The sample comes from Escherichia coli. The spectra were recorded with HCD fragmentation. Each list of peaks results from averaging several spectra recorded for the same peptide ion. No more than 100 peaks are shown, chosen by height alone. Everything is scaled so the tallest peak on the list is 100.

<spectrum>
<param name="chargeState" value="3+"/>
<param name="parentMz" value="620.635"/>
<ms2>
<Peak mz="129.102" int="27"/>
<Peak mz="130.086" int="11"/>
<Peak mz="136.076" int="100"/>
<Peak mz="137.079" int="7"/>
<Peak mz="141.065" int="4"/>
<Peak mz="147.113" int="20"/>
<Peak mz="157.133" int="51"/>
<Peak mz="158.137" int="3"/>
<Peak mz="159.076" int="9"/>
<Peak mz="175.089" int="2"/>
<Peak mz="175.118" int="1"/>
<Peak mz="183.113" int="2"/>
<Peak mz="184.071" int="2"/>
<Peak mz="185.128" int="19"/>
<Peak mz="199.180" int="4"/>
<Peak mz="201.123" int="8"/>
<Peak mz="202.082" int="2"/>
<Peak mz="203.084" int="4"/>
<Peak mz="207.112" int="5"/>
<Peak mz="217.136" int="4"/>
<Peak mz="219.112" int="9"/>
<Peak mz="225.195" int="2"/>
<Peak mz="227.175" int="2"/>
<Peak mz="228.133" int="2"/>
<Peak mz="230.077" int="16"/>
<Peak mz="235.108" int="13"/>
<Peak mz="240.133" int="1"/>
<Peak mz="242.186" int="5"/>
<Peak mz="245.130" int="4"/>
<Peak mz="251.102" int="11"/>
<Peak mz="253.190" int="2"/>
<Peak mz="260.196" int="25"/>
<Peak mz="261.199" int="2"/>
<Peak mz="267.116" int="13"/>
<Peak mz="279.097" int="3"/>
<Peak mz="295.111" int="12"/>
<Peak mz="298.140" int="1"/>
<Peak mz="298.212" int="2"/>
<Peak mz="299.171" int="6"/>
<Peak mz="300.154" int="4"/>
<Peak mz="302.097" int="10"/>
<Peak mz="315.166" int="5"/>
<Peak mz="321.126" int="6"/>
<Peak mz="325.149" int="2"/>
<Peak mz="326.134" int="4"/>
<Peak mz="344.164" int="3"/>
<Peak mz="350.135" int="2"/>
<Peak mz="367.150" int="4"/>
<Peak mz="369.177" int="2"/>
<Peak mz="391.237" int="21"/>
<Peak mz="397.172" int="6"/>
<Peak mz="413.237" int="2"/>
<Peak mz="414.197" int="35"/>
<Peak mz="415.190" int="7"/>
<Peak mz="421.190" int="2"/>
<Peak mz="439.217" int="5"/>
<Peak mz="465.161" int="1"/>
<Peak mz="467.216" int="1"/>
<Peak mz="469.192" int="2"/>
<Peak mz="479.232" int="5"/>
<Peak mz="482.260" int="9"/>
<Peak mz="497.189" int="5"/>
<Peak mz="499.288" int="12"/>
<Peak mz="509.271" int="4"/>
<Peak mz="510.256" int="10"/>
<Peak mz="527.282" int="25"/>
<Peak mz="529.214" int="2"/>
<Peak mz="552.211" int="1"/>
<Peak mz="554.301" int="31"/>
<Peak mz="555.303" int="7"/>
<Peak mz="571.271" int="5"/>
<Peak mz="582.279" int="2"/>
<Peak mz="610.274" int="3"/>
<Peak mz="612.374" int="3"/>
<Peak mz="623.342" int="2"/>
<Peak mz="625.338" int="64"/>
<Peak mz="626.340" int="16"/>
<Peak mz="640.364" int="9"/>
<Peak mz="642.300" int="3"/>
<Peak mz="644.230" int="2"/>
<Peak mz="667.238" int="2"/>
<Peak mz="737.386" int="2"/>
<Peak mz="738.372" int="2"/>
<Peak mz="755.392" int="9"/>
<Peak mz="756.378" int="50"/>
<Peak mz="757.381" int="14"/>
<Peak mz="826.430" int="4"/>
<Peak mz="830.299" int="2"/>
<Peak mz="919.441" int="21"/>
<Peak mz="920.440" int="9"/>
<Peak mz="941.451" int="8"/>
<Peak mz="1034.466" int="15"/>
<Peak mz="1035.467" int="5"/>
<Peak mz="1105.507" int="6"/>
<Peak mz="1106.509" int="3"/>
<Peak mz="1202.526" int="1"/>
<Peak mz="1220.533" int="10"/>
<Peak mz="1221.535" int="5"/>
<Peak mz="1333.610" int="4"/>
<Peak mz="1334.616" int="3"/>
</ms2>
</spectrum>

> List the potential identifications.
AINDLLDADYMAYMLK [high]

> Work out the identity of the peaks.
ion	m/z
Imm-Y	136.076
y5	625.338
a2	157.133
y6	756.378
b4	414.197
y4	554.301
y1-H2O	129.102
y2	260.196
b5	527.282
y7	919.441
y3	391.237
y1	147.113
b2	185.128
int ND	230.077
y5 isotope	626.340
y8	1034.466
y6 isotope	757.381
int AY	235.108
int YM-CO	267.116
a5	499.288
int YM	295.111
y1-NH3	130.086
int DY-CO	251.102
int DAD	302.097
y10	1220.533
b5-NH3	510.256
y7 isotope	920.440
b7	755.392
b6	640.364
b9	941.451
y4 isotope	555.303
Imm-Y isotope	137.079
b4-NH3	397.172
y9	1105.507
b3	299.171
int AY-CO	207.112
y8 isotope	1035.467
y10 isotope	1221.535
int AYML	479.232
int MAYM	497.189
y2-H2O	242.186
int LDA	300.154
b5-H2O	509.271
int ML-CO	217.136
y11	1333.610
int MA	203.084
int LL-CO	199.180
int ML	245.130
b8	826.430
int DY	279.097
a2 isotope	158.137
y11 isotope	1334.616
a6	612.374
y9 isotope	1106.509
int MA-CO	175.089
b6-NH3	623.342
int ADY	350.135
int ND-CO	202.082
int LL	227.175
int YMAY	529.214
int LLDA	413.237
b7-NH3	738.372
y2 isotope	261.199
int IN	228.133
b7-H2O	737.386
int DADY	465.161
y10-H2O	1202.526